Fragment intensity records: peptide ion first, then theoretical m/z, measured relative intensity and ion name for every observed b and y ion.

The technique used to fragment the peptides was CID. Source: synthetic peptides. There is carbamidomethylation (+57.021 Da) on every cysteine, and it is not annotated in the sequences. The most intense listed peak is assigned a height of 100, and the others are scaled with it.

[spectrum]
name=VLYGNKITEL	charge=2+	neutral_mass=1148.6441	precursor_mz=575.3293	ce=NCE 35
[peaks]
> 213.160 26 "b2"
> 261.145 7 "y2"
> 338.195 1 "b6^2+"
> 359.211 1 "y6^2+"
> 362.192 15 "y3"
> 376.223 7 "b3"
> 394.737 1 "b7^2+"
> 433.245 2 "b4"
> 445.261 2 "b8^2+"
> 469.253 46 "y8^2+"
> 475.276 5 "y4"
> 509.782 44 "b9^2+"
> 525.795 7 "y9^2+"
> 547.287 4 "b5"
> 603.371 4 "y5"
> 675.382 7 "b6"
> 717.414 7 "y6"
> 774.436 30 "y7"
> 788.466 34 "b7"
> 889.514 31 "b8"
> 937.499 100 "y8"
> 1018.557 22 "b9"
> 1050.583 2 "y9"

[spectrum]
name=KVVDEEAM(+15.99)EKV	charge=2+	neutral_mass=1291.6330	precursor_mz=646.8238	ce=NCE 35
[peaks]
> 228.171 6 "b2"
> 246.181 10 "y2"
> 286.158 1 "b5^2+"
> 297.152 3 "y5^2+"
> 327.239 14 "b3"
> 350.679 1 "b6^2+"
> 375.224 5 "y3"
> 386.198 1 "b7^2+"
> 426.194 2 "y7^2+"
> 442.266 100 "b4"
> 522.259 7 "y4"
> 524.237 1 "b9^2+"
> 533.242 1 "y9^2+"
> 571.309 15 "b5"
> 588.284 12 "b10^2+"
> 593.296 22 "y5"
> 700.351 15 "b6"
> 722.339 14 "y6"
> 771.388 15 "b7"
> 851.382 50 "y7"
> 918.424 21 "b8"
> 966.408 28 "y8"
> 1047.466 49 "b9"
> 1065.477 59 "y9"
> 1164.545 29 "y10"
> 1175.561 2 "b10"

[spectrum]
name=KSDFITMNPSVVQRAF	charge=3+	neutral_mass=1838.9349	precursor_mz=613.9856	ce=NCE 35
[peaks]
> 197.116 1 "y3^2+"
> 216.134 1 "b2"
> 237.123 2 "y2"
> 261.145 1 "y4^2+"
> 296.160 1 "b5^2+"
> 310.679 6 "y5^2+"
> 331.161 1 "b3"
> 360.214 5 "y6^2+"
> 393.224 12 "y3"
> 403.730 1 "y7^2+"
> 412.205 1 "b7^2+"
> 452.256 29 "y8^2+"
> 469.226 6 "b8^2+"
> 478.230 3 "b4"
> 509.277 6 "y9^2+"
> 517.752 3 "b9^2+"
> 521.283 32 "y4"
> 561.268 11 "b10^2+"
> 574.798 2 "y10^2+"
> 591.314 14 "b5"
> 620.352 51 "y5"
> 625.322 5 "y11^2+"
> 660.337 21 "b12^2+"
> 681.864 1 "y12^2+"
> 692.361 5 "b6"
> 719.420 24 "y6"
> 724.366 12 "b13^2+"
> 755.398 1 "y13^2+"
> 802.417 26 "b14^2+"
> 806.452 5 "y7"
> 823.402 8 "b7"
> 837.935 100 "b15^2+"
> 856.427 2 "y15^2+"
> 903.505 7 "y8"
> 937.445 19 "b8"
> 1017.548 1 "y9"
> 1034.498 1 "b9"
> 1121.530 3 "b10"
> 1148.588 1 "y10"
> 1220.598 4 "b11"

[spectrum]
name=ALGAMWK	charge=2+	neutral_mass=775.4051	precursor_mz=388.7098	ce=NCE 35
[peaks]
> 147.113 7 "y1"
> 185.128 23 "b2"
> 242.150 14 "b3"
> 268.138 1 "y4^2+"
> 296.649 1 "y5^2+"
> 313.187 2 "b4"
> 333.192 3 "y2"
> 353.191 5 "y6^2+"
> 444.228 4 "b5"
> 464.233 5 "y3"
> 535.270 3 "y4"
> 592.291 100 "y5"
> 630.307 4 "b6"
> 705.375 1 "y6"

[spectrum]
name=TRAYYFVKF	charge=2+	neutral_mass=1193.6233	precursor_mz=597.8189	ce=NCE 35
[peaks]
> 246.632 1 "b4^2+"
> 258.156 1 "b2"
> 294.181 16 "y2"
> 329.193 1 "b3"
> 352.194 1 "y5^2+"
> 393.250 3 "y3"
> 401.698 1 "b6^2+"
> 451.232 1 "b7^2+"
> 469.245 1 "y7^2+"
> 492.257 3 "b4"
> 515.279 3 "b8^2+"
> 540.318 2 "y4"
> 547.295 1 "y8^2+"
> 655.320 5 "b5"
> 703.381 1 "y5"
> 802.388 24 "b6"
> 866.445 1 "y6"
> 901.457 100 "b7"
> 937.482 1 "y7"
> 1029.552 6 "b8"

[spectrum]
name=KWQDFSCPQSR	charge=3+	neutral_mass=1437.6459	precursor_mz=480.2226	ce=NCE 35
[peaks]
> 158.094 1 "b2^2+"
> 175.119 2 "y1"
> 244.135 25 "y4^2+"
> 262.151 4 "y2"
> 279.637 1 "b4^2+"
> 315.182 1 "b2"
> 324.150 16 "y5^2+"
> 353.171 4 "b5^2+"
> 367.666 10 "y6^2+"
> 390.210 4 "y3"
> 396.687 21 "b6^2+"
> 441.200 2 "y7^2+"
> 443.240 6 "b3"
> 487.262 100 "y4"
> 498.714 6 "y8^2+"
> 525.229 1 "b8^2+"
> 558.267 5 "b4"
> 589.258 2 "b9^2+"
> 632.774 2 "b10^2+"
> 647.293 13 "y5"
> 655.783 2 "y10^2+"
> 705.336 10 "b5"
> 734.325 10 "y6"
> 792.367 7 "b6"
> 881.393 1 "y7"
> 952.398 10 "b7"
> 1049.451 1 "b8"

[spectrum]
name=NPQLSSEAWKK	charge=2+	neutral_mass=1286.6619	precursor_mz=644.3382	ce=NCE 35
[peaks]
> 212.103 2 "b2"
> 275.208 4 "y2"
> 331.187 1 "y5^2+"
> 340.162 12 "b3"
> 418.219 3 "y7^2+"
> 453.246 17 "b4"
> 461.287 6 "y3"
> 532.324 10 "y4"
> 538.790 17 "y9^2+"
> 540.278 4 "b5"
> 571.285 5 "b10^2+"
> 587.317 92 "y10^2+"
> 627.310 25 "b6"
> 661.367 4 "y5"
> 748.399 13 "y6"
> 756.352 3 "b7"
> 827.389 6 "b8"
> 835.431 100 "y7"
> 948.515 34 "y8"
> 1013.469 7 "b9"
> 1076.573 7 "y9"
> 1141.564 4 "b10"
> 1173.626 1 "y10"

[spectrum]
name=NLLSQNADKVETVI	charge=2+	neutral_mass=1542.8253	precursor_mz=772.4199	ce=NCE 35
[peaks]
> 228.134 1 "b2"
> 231.170 1 "y2"
> 332.218 2 "y3"
> 341.218 5 "b3"
> 402.229 1 "y7^2+"
> 428.250 2 "b4"
> 461.261 2 "y4"
> 492.759 1 "b9^2+"
> 494.769 1 "y9^2+"
> 542.293 6 "b10^2+"
> 556.309 3 "b5"
> 560.329 1 "y5"
> 602.314 1 "y11^2+"
> 606.815 23 "b11^2+"
> 657.338 67 "b12^2+"
> 706.873 100 "b13^2+"
> 715.398 5 "y13^2+"
> 741.389 6 "b7"
> 803.451 2 "y7"
> 856.416 5 "b8"
> 874.488 1 "y8"
> 984.511 6 "b9"
> 988.531 2 "y9"
> 1083.579 15 "b10"
> 1116.589 1 "y10"
> 1203.622 3 "y11"
> 1212.622 14 "b11"
> 1313.670 11 "b12"
> 1316.706 1 "y12"
> 1412.738 1 "b13"

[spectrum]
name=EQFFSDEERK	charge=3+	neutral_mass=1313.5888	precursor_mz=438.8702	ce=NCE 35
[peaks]
> 147.113 1 "y1"
> 152.111 1 "y2^2+"
> 216.632 1 "y3^2+"
> 258.108 1 "b2"
> 281.153 2 "y4^2+"
> 303.214 1 "y2"
> 338.667 7 "y5^2+"
> 382.183 60 "y6^2+"
> 405.177 1 "b3"
> 432.257 1 "y3"
> 455.717 66 "y7^2+"
> 529.251 100 "y8^2+"
> 561.299 1 "y4"
> 584.749 1 "b9^2+"
> 593.280 1 "y9^2+"
> 676.326 1 "y5"
> 754.304 1 "b6"
> 763.358 1 "y6"
> 1012.389 1 "b8"

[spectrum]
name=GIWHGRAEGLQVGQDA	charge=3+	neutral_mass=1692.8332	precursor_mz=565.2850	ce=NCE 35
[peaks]
> 171.113 1 "b2"
> 205.082 8 "y2"
> 276.140 1 "b5^2+"
> 333.140 1 "y3"
> 354.190 1 "b6^2+"
> 357.192 1 "b3"
> 389.709 1 "b7^2+"
> 390.162 8 "y4"
> 482.741 1 "b9^2+"
> 489.230 9 "y5"
> 494.251 1 "b4"
> 539.283 9 "b10^2+"
> 572.291 1 "y11^2+"
> 603.312 51 "b11^2+"
> 617.289 2 "y6"
> 652.847 48 "b12^2+"
> 669.331 1 "y13^2+"
> 681.357 20 "b13^2+"
> 707.374 5 "b6"
> 730.373 2 "y7"
> 745.387 100 "b14^2+"
> 762.371 2 "y14^2+"
> 778.411 1 "b7"
> 787.394 1 "y8"
> 802.900 51 "b15^2+"
> 907.453 1 "b8"
> 916.437 1 "y9"
> 964.475 1 "b9"
> 987.474 1 "y10"
> 1077.559 1 "b10"
> 1205.617 1 "b11"
> 1361.707 1 "b13"

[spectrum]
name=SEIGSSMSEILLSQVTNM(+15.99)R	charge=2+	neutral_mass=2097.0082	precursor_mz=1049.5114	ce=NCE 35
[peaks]
> 322.154 3 "y2"
> 330.166 1 "b3"
> 387.187 1 "b4"
> 436.197 16 "y3"
> 474.219 3 "b5"
> 537.245 29 "y4"
> 539.290 1 "y9^2+"
> 561.251 1 "b6"
> 595.832 1 "y10^2+"
> 636.313 20 "y5"
> 660.353 1 "y11^2+"
> 692.292 3 "b7"
> 764.372 29 "y6"
> 769.389 2 "y13^2+"
> 779.324 1 "b8"
> 812.905 1 "y14^2+"
> 851.404 100 "y7"
> 856.421 3 "y15^2+"
> 884.932 4 "y16^2+"
> 908.367 7 "b9"
> 941.474 11 "y17^2+"
> 964.488 56 "y8"
> 1021.451 22 "b10"
> 1077.572 43 "y9"
> 1134.535 21 "b11"
> 1190.656 20 "y10"
> 1247.619 29 "b12"
> 1319.699 10 "y11"
> 1334.651 11 "b13"
> 1406.731 18 "y12"
> 1462.709 8 "b14"
> 1537.771 5 "y13"
> 1561.778 18 "b15"
> 1624.803 5 "y14"
> 1662.825 11 "b16"
> 1711.835 1 "y15"
> 1768.857 1 "y16"
> 1776.868 4 "b17"
> 1923.904 4 "b18"

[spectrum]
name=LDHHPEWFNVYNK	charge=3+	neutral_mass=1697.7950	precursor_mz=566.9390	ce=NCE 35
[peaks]
> 229.118 7 "b2"
> 252.122 1 "b4^2+"
> 261.156 9 "y2"
> 262.147 4 "y4^2+"
> 300.648 2 "b5^2+"
> 319.169 2 "y5^2+"
> 365.169 45 "b6^2+"
> 366.177 9 "b3"
> 392.703 5 "y6^2+"
> 424.219 36 "y3"
> 458.209 45 "b7^2+"
> 485.743 44 "y7^2+"
> 503.236 65 "b4"
> 523.287 35 "y4"
> 531.743 68 "b8^2+"
> 550.264 5 "y8^2+"
> 588.765 43 "b9^2+"
> 598.790 100 "y9^2+"
> 637.330 69 "y5"
> 638.299 79 "b10^2+"
> 667.320 15 "y10^2+"
> 719.831 25 "b11^2+"
> 729.331 18 "b6"
> 735.849 77 "y11^2+"
> 776.852 24 "b12^2+"
> 784.399 56 "y6"
> 793.363 35 "y12^2+"
> 915.411 13 "b7"
> 970.478 53 "y7"
> 1062.479 4 "b8"
> 1099.521 3 "y8"
> 1176.522 2 "b9"
> 1196.573 11 "y9"
> 1275.591 2 "b10"
> 1333.632 1 "y10"

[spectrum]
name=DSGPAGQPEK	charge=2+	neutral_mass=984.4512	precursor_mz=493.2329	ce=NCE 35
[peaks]
> 147.113 1 "y1"
> 203.066 5 "b2"
> 260.088 3 "b3"
> 276.155 4 "y2"
> 315.166 2 "y6^2+"
> 357.140 1 "b4"
> 363.693 27 "y7^2+"
> 373.208 37 "y3"
> 392.203 42 "y8^2+"
> 428.178 6 "b5"
> 435.719 32 "y9^2+"
> 485.199 100 "b6"
> 501.267 4 "y4"
> 558.288 24 "y5"
> 613.258 35 "b7"
> 629.325 13 "y6"
> 726.378 14 "y7"
> 783.400 16 "y8"
> 839.353 13 "b9"